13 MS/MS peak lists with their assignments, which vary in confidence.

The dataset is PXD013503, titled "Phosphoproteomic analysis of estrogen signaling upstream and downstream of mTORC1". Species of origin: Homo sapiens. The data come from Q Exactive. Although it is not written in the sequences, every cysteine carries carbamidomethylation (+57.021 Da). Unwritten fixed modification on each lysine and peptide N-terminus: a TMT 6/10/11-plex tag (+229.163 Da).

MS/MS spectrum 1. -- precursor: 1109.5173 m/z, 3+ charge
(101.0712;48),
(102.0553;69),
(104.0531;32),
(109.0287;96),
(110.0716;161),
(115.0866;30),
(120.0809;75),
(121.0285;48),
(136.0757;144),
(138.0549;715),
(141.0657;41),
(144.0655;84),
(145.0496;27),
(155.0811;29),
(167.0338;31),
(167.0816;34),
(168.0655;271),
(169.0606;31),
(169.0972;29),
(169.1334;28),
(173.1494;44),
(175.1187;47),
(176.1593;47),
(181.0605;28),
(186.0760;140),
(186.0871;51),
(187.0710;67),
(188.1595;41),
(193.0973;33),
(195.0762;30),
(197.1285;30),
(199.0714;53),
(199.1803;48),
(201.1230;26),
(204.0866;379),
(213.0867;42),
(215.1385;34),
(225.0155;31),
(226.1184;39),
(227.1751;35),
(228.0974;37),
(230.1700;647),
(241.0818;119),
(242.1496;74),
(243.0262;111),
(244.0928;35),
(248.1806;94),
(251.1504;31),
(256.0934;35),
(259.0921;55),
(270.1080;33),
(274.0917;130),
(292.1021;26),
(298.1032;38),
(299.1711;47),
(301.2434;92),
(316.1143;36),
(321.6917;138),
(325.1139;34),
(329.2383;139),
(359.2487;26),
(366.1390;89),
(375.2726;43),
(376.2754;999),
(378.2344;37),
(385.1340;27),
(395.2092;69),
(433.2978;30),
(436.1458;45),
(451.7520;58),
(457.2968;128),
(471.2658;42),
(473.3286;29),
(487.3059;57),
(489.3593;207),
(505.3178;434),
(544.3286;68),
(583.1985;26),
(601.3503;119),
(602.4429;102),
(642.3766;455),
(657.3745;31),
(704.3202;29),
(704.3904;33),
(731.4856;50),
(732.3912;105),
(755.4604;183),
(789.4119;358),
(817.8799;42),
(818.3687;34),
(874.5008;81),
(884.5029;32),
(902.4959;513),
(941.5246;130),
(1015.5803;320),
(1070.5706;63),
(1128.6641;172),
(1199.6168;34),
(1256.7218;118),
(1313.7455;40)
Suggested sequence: no peptide assigned

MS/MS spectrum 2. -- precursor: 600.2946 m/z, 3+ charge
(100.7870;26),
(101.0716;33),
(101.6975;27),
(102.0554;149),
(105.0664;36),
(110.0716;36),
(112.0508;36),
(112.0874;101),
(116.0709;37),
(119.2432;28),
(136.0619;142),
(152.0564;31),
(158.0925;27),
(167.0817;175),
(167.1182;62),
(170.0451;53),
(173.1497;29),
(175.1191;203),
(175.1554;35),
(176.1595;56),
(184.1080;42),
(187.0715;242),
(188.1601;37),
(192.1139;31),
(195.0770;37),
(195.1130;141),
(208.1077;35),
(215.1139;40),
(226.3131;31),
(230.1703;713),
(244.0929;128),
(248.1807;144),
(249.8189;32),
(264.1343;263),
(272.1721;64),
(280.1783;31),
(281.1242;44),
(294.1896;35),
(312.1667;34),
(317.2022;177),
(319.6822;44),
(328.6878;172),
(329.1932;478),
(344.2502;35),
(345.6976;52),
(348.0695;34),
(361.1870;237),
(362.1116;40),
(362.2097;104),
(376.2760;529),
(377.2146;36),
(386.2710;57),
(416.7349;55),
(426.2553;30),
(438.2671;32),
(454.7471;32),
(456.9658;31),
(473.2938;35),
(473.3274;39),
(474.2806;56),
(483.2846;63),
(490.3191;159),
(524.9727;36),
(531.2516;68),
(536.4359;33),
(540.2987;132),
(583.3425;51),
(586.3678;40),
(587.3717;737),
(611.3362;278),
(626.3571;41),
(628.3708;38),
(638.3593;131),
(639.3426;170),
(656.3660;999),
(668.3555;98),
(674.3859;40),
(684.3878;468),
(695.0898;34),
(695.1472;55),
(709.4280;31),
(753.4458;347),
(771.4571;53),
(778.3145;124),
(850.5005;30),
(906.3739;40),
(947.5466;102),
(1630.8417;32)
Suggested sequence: RNSS[Phospho]PPPS[Phospho]PNK
Match confidence: 80%
Alternative assignments: RNS[Phospho]S[Phospho]PPPSPNK, 10%; RNS[Phospho]SPPPS[Phospho]PNK, 5%
The peaks do not settle the modification site.
Identified fragments (top candidate):
| m/z | ion |
|---|---|
| 376.2760 | y1 +K |
| 490.3191 | y2 +N |
| 587.3717 | y3 +P |
| 294.1896 | y3^2 |
| 386.2710 | b1 +R |
| 473.2938 | y2-NH3 |
| 483.2846 | b2-NH3 |
| 656.3660 | b4-H3PO4 |
| 328.6878 | b4-H3PO4^2 |
| 377.2146 | b5-H3PO4^2 |
| 362.1116 | internal S[Phospho]PP |
| 112.0874 | R-NH3 immonium |
| 230.1703 | cleaved tag |

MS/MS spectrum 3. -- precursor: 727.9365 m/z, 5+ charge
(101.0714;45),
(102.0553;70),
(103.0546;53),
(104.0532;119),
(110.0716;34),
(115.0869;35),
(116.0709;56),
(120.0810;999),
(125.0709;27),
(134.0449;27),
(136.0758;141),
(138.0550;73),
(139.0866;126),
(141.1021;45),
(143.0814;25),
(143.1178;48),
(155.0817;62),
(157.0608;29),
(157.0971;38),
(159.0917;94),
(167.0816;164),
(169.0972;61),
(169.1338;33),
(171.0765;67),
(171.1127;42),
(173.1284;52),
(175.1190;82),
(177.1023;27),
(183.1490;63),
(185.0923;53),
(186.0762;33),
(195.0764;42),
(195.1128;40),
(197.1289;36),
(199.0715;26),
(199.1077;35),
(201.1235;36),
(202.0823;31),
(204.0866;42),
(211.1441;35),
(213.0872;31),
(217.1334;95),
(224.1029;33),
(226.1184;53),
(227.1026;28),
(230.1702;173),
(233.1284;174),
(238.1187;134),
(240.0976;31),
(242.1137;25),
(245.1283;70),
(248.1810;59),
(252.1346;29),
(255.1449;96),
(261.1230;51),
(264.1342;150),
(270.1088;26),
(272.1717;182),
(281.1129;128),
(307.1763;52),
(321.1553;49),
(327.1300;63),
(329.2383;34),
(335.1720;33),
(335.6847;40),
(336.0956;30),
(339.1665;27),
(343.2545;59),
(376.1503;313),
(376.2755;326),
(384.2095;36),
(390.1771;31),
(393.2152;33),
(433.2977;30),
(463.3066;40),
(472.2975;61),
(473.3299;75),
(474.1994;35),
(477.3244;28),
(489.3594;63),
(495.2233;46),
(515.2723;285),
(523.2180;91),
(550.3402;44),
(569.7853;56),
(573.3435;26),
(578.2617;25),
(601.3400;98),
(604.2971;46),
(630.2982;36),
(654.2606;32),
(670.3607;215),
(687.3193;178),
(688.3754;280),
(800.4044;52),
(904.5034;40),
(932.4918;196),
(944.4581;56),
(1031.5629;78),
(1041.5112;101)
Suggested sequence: not identified

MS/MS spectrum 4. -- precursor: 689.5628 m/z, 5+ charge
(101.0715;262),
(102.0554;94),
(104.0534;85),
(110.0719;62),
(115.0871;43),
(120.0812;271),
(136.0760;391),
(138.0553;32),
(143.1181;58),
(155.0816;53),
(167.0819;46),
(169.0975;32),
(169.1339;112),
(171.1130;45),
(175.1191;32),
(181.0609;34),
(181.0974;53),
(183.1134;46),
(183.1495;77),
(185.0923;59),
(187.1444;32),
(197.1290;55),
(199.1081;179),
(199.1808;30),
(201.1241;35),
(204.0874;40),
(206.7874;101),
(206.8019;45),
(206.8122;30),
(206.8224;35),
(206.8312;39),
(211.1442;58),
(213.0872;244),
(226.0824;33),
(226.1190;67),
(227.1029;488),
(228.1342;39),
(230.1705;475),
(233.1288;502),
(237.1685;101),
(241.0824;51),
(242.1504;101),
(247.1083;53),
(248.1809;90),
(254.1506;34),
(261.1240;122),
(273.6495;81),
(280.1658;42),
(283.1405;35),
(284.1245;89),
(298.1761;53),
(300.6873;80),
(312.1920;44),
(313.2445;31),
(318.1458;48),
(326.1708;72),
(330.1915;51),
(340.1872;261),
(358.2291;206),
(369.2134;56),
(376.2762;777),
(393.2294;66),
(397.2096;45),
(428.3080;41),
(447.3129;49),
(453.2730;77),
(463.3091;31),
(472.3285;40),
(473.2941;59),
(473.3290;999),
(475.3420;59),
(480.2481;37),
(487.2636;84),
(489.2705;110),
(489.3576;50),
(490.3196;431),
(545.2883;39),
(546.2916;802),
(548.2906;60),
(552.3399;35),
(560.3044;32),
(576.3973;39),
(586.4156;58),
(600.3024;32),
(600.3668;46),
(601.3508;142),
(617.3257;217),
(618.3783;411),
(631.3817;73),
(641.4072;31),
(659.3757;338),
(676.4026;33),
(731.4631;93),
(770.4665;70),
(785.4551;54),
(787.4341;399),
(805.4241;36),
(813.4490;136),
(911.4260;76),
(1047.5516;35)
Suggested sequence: no peptide assigned

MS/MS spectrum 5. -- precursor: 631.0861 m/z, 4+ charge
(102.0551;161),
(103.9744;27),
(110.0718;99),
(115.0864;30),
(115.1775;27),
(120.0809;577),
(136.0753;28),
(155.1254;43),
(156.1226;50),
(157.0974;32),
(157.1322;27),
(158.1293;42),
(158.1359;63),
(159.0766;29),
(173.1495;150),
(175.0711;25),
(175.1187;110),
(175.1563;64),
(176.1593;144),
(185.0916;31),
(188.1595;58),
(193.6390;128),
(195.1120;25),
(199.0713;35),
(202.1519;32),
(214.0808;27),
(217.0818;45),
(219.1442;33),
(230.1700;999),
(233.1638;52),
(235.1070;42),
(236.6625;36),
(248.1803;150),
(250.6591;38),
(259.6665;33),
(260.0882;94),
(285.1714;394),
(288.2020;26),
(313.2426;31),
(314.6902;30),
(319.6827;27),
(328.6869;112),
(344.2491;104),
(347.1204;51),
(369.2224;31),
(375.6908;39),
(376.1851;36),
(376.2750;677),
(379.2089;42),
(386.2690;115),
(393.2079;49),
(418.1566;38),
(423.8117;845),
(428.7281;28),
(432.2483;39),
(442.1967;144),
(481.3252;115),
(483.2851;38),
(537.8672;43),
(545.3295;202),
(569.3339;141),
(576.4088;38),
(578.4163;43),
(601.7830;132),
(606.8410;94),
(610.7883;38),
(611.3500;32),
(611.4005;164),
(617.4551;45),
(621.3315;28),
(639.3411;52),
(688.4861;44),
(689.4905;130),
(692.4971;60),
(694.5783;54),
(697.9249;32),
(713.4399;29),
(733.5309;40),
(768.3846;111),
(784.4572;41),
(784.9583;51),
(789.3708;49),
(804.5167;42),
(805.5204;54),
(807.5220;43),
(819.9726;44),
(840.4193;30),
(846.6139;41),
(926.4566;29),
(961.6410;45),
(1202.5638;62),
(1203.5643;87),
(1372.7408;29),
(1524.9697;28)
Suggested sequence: RNS[Phospho]SEASSGDFLDLKK
Match confidence: 98%
Identified fragments:
| m/z | ion |
|---|---|
| 376.2750 | y1 +K |
| 733.5309 | y2 +K |
| 846.6139 | y3 +L |
| 423.8117 | y3^2 |
| 961.6410 | y4 +D |
| 481.3252 | y4^2 |
| 537.8672 | y5^2 +L |
| 611.4005 | y6^2 +F |
| 784.4572 | y10^2 |
| 819.9726 | y11^2 +A |
| 386.2690 | b1 +R |
| 193.6390 | b1^2 |
| 250.6591 | b2^2 +N |
| 442.1967 | b5^2 +S[Phospho]SE |
| 483.2851 | b2-NH3 |
| 569.3339 | b3-H3PO4 |
| 285.1714 | b3-H3PO4^2 |
| 328.6869 | b4-H3PO4^2 |
| 393.2079 | b5-H3PO4^2 |
| 428.7281 | b6-H3PO4^2 |
| 1202.5638 | b10-H3PO4 |
| 601.7830 | b10-H3PO4^2 |
| 789.3708 | b13-H3PO4^2 |
| 159.0766 | internal AS |
| 175.0711 | internal SS |
| 199.0713 | internal SE-H2O |
| 217.0818 | internal SE |
| 260.0882 | internal SGD |
| 347.1204 | internal SSGD |
| 376.1851 | internal DFL |
| 102.0551 | E immonium |
| 120.0809 | F immonium |
| 230.1700 | cleaved tag |
| 784.9583 | y10^2 M+1 |
| 1203.5643 | b10-H3PO4 M+1 |

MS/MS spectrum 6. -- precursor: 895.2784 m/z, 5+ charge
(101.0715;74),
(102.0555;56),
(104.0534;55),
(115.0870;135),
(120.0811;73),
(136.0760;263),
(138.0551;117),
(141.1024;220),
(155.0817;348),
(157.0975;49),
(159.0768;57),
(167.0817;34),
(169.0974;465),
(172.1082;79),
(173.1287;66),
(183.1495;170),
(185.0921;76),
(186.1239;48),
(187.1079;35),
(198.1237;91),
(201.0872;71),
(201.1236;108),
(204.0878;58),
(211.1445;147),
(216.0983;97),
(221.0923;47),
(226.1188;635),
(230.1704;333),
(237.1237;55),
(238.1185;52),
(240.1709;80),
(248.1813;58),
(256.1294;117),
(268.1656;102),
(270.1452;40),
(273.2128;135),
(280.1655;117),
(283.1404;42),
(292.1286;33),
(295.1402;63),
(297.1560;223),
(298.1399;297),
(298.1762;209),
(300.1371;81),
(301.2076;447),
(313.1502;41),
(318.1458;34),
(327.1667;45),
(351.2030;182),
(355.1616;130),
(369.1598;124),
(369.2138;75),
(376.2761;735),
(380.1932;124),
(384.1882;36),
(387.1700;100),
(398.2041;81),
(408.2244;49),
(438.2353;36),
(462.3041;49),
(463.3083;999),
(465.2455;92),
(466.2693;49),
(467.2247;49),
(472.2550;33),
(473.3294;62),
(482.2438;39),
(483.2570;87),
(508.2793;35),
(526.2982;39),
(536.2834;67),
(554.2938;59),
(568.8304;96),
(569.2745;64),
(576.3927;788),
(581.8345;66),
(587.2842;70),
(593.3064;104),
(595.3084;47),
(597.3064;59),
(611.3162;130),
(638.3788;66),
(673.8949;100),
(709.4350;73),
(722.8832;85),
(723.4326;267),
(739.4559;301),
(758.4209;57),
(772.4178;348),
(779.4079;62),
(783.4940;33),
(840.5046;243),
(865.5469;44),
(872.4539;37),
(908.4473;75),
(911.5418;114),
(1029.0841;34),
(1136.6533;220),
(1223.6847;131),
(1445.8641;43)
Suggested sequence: not identified

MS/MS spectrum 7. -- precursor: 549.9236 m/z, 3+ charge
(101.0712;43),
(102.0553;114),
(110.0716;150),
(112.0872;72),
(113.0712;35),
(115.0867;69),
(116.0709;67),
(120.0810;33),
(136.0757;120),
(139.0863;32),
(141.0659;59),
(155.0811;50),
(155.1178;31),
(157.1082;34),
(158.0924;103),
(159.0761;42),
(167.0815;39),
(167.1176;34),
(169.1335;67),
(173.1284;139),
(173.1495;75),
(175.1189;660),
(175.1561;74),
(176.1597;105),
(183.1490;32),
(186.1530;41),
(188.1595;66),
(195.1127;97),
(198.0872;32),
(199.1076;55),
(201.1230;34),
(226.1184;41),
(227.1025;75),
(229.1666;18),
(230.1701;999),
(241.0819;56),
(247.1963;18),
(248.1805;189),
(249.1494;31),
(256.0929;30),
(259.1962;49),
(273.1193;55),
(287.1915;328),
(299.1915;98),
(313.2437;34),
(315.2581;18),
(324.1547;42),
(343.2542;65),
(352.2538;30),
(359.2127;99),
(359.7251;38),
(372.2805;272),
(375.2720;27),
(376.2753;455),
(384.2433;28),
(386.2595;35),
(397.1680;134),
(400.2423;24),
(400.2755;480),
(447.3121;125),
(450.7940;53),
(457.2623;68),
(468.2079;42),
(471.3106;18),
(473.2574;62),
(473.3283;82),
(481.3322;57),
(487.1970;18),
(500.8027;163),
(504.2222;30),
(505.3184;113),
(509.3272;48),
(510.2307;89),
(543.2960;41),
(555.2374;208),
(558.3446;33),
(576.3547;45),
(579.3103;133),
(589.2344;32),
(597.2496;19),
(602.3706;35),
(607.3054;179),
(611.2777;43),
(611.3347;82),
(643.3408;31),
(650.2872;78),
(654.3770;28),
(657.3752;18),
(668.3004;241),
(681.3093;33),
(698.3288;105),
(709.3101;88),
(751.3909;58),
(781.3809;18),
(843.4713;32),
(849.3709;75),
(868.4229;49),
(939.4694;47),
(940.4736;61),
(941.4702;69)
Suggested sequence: S[Phospho]TGPGASLGTGYDR
Match confidence: 90%
Alternative assignments: ST[Phospho]GPGASLGTGYDR, 5%
The peaks do not settle the modification site.
Identified fragments (top candidate):
| m/z | ion |
|---|---|
| 175.1189 | y1 +R |
| 510.2307 | y4 +GYD |
| 611.2777 | y5 +T |
| 668.3004 | y6 +G |
| 781.3809 | y7 +L |
| 868.4229 | y8 +S |
| 397.1680 | b1 +S[Phospho] |
| 555.2374 | b3 +TG |
| 709.3101 | b5 +PG |
| 157.1082 | y1-H2O |
| 158.0924 | y1-NH3 |
| 273.1193 | y2-NH3 |
| 650.2872 | y6-H2O |
| 400.2423 | b2-H3PO4 |
| 457.2623 | b3-H3PO4 |
| 611.3347 | b5-H3PO4 |
| 849.3709 | b7-H2O |
| 681.3093 | a5 |
| 226.1184 | internal PGA |
| 112.0872 | R-NH3 immonium |
| 136.0757 | Y immonium |
| 230.1701 | cleaved tag |

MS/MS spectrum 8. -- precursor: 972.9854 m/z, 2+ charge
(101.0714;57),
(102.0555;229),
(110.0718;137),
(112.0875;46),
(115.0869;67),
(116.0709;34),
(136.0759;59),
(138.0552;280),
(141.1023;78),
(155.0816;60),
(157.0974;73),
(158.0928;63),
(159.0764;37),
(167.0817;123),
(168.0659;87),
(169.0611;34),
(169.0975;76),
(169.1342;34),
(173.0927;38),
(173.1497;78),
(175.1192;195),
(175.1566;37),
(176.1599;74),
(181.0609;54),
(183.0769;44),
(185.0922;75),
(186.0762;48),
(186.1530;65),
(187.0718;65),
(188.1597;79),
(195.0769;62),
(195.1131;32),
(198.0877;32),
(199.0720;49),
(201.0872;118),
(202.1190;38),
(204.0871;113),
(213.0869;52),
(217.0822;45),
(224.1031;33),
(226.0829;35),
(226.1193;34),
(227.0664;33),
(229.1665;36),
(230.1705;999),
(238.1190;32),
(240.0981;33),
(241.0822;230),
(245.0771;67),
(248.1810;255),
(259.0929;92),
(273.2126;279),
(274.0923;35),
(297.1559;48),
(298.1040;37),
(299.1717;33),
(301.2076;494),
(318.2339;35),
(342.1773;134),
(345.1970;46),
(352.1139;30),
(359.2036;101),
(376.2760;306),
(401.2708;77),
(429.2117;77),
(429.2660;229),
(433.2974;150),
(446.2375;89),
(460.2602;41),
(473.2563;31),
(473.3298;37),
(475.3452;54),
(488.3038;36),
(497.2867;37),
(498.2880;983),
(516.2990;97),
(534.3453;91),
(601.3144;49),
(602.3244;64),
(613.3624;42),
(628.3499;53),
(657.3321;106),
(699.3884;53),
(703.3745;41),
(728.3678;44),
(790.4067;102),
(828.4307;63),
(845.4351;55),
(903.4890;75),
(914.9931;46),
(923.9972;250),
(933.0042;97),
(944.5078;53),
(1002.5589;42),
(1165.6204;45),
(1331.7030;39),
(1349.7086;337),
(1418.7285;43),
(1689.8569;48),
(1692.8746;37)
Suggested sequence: AQS[Phospho]PSYVISTGVSPSR
Match confidence: 85%
Alternative assignments: AQSPS[Phospho]YVISTGVSPSR, 10%
The peaks do not settle the modification site.
Identified fragments (top candidate):
| m/z | ion |
|---|---|
| 175.1192 | y1 +R |
| 359.2036 | y3 +PS |
| 446.2375 | y4 +S |
| 602.3244 | y6 +GV |
| 703.3745 | y7 +T |
| 790.4067 | y8 +S |
| 903.4890 | y9 +I |
| 1002.5589 | y10 +V |
| 1165.6204 | y11 +Y |
| 1349.7086 | y13 +PS |
| 301.2076 | b1 +A |
| 429.2660 | b2 +Q |
| 158.0928 | y1-NH3 |
| 342.1773 | y3-NH3 |
| 429.2117 | y4-NH3 |
| 1331.7030 | y13-H2O |
| 1418.7285 | y14-H3PO4 |
| 498.2880 | b3-H3PO4 |
| 845.4351 | b6-H3PO4 |
| 944.5078 | b7-H3PO4 |
| 273.2126 | a1 |
| 401.2708 | a2 |
| 923.9972 | p-H3PO4^2 |
| 101.0714 | Q immonium |
| 112.0875 | R-NH3 immonium |
| 136.0759 | Y immonium |
| 230.1705 | cleaved tag |

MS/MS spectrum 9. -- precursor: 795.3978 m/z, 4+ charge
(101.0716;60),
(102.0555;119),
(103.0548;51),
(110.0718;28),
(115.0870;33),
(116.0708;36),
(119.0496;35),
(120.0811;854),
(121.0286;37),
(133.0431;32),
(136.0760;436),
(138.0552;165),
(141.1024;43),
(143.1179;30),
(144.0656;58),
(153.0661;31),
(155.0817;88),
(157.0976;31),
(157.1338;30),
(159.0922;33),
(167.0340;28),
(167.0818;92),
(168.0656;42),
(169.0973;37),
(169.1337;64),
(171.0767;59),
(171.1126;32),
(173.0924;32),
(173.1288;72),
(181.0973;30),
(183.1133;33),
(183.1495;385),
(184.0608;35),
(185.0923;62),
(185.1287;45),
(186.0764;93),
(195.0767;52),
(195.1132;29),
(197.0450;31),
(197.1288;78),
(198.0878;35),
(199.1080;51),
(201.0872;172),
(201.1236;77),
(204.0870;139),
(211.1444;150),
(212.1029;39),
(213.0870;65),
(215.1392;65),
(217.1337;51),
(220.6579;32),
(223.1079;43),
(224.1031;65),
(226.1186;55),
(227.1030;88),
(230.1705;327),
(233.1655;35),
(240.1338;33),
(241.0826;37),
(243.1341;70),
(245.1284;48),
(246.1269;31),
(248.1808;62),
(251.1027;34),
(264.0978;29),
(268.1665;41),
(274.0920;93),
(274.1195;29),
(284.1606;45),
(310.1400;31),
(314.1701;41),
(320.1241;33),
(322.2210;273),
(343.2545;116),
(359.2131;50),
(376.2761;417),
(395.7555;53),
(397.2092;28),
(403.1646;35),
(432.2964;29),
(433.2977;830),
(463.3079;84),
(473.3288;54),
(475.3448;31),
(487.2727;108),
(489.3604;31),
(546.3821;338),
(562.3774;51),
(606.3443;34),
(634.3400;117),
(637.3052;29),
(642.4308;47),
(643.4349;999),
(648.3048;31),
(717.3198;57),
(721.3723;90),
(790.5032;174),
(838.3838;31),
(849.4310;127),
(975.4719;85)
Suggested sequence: no confident match

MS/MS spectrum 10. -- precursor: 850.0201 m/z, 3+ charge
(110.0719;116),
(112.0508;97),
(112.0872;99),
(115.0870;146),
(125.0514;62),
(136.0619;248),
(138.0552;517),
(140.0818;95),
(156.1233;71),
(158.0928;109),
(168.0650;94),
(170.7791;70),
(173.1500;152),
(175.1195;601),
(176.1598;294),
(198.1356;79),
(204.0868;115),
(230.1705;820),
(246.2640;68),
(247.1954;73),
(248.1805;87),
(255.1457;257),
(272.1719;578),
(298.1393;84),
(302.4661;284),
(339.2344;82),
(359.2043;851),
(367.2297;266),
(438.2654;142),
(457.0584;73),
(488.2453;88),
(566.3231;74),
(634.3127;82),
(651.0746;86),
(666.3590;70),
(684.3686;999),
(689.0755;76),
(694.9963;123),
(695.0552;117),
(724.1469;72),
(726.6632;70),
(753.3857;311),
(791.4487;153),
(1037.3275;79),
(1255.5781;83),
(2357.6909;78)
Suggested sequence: HAQRS[Phospho]PEAS[Phospho]QTDS[Phospho]PVESPR
Match confidence: 70%
Alternative assignments: HAQRS[Phospho]PEASQT[Phospho]DS[Phospho]PVESPR, 25%
The peaks do not settle the modification site.
Identified fragments (top candidate):
| m/z | ion |
|---|---|
| 175.1195 | y1 +R |
| 272.1719 | y2 +P |
| 359.2043 | y3 +S |
| 488.2453 | y4 +E |
| 684.3686 | y6 +PV |
| 367.2297 | b1 +H |
| 438.2654 | b2 +A |
| 566.3231 | b3 +Q |
| 158.0928 | y1-NH3 |
| 255.1457 | y2-NH3 |
| 666.3590 | y6-H2O |
| 753.3857 | y7-H3PO4 |
| 791.4487 | b5-H3PO4 |
| 1255.5781 | b9-H3PO4 |
| 339.2344 | a1 |
| 298.1393 | internal PEA |
| 110.0719 | H immonium |
| 112.0872 | R-NH3 immonium |
| 230.1705 | cleaved tag |

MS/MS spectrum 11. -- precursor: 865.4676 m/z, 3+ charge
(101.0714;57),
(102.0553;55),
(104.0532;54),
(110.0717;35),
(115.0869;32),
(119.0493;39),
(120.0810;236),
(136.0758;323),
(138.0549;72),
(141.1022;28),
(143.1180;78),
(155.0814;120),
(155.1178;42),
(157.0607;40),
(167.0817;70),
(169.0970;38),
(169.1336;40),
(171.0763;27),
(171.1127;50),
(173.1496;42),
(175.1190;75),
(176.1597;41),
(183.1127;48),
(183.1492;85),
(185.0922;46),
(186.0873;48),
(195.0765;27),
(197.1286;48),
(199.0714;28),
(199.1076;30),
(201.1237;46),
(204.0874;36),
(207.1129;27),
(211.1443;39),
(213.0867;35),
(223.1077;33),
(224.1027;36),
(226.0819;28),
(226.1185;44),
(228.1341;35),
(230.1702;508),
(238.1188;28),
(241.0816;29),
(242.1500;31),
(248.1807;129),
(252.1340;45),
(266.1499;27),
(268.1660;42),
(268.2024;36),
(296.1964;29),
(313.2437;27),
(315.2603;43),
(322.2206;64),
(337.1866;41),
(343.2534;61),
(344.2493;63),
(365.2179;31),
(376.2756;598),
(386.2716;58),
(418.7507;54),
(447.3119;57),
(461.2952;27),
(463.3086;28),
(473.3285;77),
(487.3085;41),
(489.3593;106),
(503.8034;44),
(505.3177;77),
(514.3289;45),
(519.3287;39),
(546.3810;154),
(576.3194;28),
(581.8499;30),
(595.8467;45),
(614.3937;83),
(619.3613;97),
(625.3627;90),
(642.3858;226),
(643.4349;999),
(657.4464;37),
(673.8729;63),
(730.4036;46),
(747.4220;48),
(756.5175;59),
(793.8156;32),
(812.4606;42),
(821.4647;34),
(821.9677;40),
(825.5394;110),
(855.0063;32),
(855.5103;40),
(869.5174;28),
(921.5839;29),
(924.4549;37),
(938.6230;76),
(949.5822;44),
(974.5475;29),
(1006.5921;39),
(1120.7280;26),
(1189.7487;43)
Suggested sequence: unknown

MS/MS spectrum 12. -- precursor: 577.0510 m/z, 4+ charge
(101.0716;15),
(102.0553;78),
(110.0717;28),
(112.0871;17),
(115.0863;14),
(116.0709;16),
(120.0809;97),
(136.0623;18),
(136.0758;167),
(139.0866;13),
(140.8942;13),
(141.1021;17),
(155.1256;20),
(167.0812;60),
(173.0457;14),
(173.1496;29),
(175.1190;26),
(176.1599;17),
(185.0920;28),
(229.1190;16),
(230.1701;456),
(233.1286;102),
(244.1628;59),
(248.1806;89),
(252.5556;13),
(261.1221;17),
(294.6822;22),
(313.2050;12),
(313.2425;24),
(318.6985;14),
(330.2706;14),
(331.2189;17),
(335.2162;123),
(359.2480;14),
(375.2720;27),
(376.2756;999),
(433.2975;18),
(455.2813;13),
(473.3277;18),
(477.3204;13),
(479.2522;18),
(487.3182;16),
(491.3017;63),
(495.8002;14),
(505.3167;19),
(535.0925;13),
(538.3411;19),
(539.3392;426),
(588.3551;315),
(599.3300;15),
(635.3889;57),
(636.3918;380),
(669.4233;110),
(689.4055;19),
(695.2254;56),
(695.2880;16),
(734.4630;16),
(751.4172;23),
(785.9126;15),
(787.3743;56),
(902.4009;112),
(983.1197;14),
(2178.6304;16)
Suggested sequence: unassigned

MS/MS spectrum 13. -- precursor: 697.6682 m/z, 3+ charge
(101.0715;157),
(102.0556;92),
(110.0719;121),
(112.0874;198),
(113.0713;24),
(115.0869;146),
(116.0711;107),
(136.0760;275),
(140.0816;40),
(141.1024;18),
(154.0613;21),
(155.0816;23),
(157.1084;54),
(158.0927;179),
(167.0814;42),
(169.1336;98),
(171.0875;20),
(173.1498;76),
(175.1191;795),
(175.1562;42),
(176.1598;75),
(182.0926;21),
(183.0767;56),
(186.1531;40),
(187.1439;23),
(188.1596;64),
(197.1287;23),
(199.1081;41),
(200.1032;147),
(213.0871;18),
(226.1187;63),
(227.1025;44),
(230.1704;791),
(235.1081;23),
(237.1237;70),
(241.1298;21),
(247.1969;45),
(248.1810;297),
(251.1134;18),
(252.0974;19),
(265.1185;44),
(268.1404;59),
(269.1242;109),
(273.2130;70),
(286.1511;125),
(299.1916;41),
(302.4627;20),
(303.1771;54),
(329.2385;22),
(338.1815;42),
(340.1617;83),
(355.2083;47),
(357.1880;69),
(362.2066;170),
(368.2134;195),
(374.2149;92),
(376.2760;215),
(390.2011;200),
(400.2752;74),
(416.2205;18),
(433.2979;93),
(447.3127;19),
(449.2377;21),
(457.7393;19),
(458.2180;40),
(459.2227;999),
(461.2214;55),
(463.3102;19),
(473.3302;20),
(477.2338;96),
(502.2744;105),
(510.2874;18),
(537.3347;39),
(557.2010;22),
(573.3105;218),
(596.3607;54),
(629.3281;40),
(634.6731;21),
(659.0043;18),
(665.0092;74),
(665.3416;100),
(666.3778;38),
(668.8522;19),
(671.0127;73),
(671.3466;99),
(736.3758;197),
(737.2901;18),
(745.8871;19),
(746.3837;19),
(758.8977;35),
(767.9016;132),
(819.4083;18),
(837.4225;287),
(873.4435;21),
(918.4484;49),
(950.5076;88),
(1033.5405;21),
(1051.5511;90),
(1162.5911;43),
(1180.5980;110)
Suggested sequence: CS[Phospho]PTRETLTYAQAQR
Match confidence: 98%
Identified fragments:
| m/z | ion |
|---|---|
| 175.1191 | y1 +R |
| 303.1771 | y2 +Q |
| 374.2149 | y3 +A |
| 502.2744 | y4 +Q |
| 573.3105 | y5 +A |
| 736.3758 | y6 +Y |
| 837.4225 | y7 +T |
| 950.5076 | y8 +L |
| 1051.5511 | y9 +T |
| 1180.5980 | y10 +E |
| 668.8522 | y11^2 +R |
| 767.9016 | y13^2 +PT |
| 390.2011 | b1 +C |
| 557.2010 | b2 +S[Phospho] |
| 157.1084 | y1-H2O |
| 158.0927 | y1-NH3 |
| 286.1511 | y2-NH3 |
| 357.1880 | y3-NH3 |
| 819.4083 | y7-H2O |
| 1033.5405 | y9-H2O |
| 1162.5911 | y10-H2O |
| 758.8977 | y13-H2O^2 |
| 459.2227 | b2-H3PO4 |
| 737.2901 | b4-H2O |
| 629.3281 | b9-H3PO4^2 |
| 746.3837 | b11-H3PO4^2 |
| 362.2066 | a1 |
| 665.0092 | p-H3PO4^3 |
| 199.1081 | internal PT |
| 200.1032 | internal AQ |
| 235.1081 | internal YA |
| 237.1237 | internal TY-CO |
| 265.1185 | internal TY |
| 355.2083 | internal PTR |
| 449.2377 | internal LTYA |
| 101.0715 | Q immonium |
| 102.0556 | E immonium |
| 112.0874 | R-NH3 immonium |
| 136.0760 | Y immonium |
| 230.1704 | cleaved tag |
| 665.3416 | p-H3PO4^3 M+1 |